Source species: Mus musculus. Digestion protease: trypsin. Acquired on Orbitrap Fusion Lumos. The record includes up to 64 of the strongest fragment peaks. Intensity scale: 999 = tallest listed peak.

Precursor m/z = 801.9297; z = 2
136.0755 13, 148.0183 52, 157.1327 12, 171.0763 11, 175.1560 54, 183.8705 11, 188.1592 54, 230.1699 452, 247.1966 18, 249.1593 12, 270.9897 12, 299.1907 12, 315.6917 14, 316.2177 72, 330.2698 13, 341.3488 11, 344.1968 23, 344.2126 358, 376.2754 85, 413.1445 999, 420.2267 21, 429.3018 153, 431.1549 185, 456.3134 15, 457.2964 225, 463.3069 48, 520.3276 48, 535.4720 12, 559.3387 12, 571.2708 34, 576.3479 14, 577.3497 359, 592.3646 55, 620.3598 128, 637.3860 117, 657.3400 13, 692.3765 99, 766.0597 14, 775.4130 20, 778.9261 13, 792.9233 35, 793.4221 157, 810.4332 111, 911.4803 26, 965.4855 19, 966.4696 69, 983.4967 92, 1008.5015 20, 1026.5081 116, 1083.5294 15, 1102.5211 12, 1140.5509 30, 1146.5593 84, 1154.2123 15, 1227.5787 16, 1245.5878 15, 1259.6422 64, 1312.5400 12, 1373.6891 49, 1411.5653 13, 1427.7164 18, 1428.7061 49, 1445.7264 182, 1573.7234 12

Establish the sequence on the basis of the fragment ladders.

The neutral mass is 1601.845 Da for the 2+ precursor at m/z 801.9297.

Here is the y series, read from the C-terminus and starting from water plus a proton (19.018):
y1 376.2754: +357.2576 = K(+229.16)
y2 463.3069: +87.0315 = S
y3 520.3276: +57.0207 = G
y4 577.3497: +57.0221 = G
y5 692.3765: +115.0268 = D
y6 793.4221: +101.0456 = T
y7 983.4967: +190.0746 = W(+3.99)
y8 1146.5593: +163.0626 = Y
y9 1259.6422: +113.0829 = L/I
From: last y ion; to: whole peptide (MH+); difference: 343.21 = N with the terminal +229.16

Series: b; read from: N-terminus; start: a proton (1.007):
b1 344.2126: +343.2053 = N with the terminal +229.16
b2 457.2964: +113.0838 = L/I
b3 620.3598: +163.0634 = Y
b4 810.4332: +190.0734 = W(+3.99)
b5 911.4803: +101.0471 = T
b6 1026.5081: +115.0278 = D
b7 1083.5294: +57.0213 = G
b8 1140.5509: +57.0215 = G
b9 1227.5787: +87.0278 = S
Taking water and the last b ion from MH+ leaves 357.26 = K(+229.16)

The matched peptide reads [TMT6plex]-NLYW[Trp->Kynurenin]TDGGSK[TMT6plex] and has a calculated mass of 1601.846 Da. Caveat: nothing in these steps tells L from I.

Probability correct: 90%
Peaks accounted for: 376.2754 y1, 463.3069 y2, 520.3276 y3, 577.3497 y4, 692.3765 y5, 793.4221 y6, 983.4967 y7, 1146.5593 y8, 1259.6422 y9, 344.2126 b1, 457.2964 b2, 620.3598 b3, 810.4332 b4, 911.4803 b5, 1026.5081 b6, 1083.5294 b7, 1140.5509 b8, 1227.5787 b9, 559.3387 y4-18, 775.4130 y6-18, 965.4855 y7-18, 966.4696 y7-17, 1008.5015 b6-18, 316.2177 a1, 429.3018 a2, 592.3646 a3, 792.9233 precursor-18^2, 136.0755 Imm-Y, 230.1699 whole tag